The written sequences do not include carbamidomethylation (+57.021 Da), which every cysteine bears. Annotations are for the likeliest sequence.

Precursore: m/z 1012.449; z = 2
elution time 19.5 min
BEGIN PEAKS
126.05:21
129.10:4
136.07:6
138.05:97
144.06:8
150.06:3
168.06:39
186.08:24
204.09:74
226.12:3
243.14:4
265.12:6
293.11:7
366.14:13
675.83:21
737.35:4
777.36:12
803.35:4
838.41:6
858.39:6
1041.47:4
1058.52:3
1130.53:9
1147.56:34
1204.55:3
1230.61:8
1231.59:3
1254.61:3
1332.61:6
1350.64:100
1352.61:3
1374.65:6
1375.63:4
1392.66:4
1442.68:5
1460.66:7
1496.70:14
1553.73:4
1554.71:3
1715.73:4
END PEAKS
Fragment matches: b2 +YE 293.11 | b6 737.35 | b7 +T 838.41 | y1-H2O 129.10 | a2 265.12 | ox HexNAc fragment 138.05 | ox HexNAc fragment 144.06 | ox HexNAc-2H2O 168.06 | ox HexNAc-H2O 186.08 | ox HexNAc 204.09 | ox HexHexNAc 366.14 | Y1++ 675.83 | Y2++ 777.36 | Y3++ 858.39 | Y0 1147.56 | Y1 1350.64 | Y1+Fuc 1496.70 | Y2 1553.73 | int(NK) 243.14 | immonium Y 136.07
Best hit: YETTN(+876.32)KTYK (prob. 90%)
Modifications: an N-glycan of composition HexNAc2Hex2Fuc1 on N5; Chemical formula: C85H134N14O42; Calculated monoisotopic mass: 2022.8780 Da; Bond coverage: 3 of 8; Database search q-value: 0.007; Species: Homo sapiens; Residues whose order the peaks leave open: Y1-E2, T3-K6, Y8-K9

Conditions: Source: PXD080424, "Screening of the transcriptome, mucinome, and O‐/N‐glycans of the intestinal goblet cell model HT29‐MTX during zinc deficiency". This sample is of Homo sapiens origin. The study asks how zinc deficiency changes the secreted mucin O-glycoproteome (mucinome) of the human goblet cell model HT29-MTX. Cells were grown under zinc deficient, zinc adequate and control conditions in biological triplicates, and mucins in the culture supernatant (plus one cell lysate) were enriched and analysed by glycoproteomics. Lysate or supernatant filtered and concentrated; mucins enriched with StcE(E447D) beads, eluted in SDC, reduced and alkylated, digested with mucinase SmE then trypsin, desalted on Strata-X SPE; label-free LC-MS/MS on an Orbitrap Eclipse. The peptides come from proteins digested with trypsin. Precursors were fragmented using HCD; instrument: Orbitrap Eclipse.